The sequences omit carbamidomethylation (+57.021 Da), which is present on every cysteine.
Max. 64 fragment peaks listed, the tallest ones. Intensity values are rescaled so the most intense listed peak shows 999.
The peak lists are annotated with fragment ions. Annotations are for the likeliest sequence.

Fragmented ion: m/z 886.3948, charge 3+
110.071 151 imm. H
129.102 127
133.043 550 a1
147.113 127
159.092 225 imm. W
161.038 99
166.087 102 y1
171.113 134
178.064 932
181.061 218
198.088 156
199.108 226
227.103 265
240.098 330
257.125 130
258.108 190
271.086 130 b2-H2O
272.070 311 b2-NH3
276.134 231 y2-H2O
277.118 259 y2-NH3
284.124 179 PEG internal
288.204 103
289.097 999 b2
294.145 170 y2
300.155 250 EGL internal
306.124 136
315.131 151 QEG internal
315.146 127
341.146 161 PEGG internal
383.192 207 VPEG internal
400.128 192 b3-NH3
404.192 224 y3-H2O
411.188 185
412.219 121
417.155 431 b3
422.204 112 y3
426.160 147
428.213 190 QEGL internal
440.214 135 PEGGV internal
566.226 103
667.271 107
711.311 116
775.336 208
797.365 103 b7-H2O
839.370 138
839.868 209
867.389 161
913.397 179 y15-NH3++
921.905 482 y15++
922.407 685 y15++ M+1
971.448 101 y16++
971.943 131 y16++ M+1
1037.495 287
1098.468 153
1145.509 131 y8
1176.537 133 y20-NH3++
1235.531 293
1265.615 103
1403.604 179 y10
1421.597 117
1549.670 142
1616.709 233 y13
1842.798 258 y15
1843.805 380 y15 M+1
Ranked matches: {"CQQEGLVPEGGVEEERDHWQQF": "99%"}
Error: +0.5 ppm | Share of listed intensity explained: 59% | Cleavages seen: 10 of 21 | Organism: Homo sapiens

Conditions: The sample derives from Homo sapiens. Sample details: clinical group: histologically normal; time: adult; material: frontal cortex; extract: basic reversed-phase peptide fractionation; method: basic reversed-phase fractionation, LTQ Orbitrap Elite; fraction: 21. Method used for fragmentation: HCD.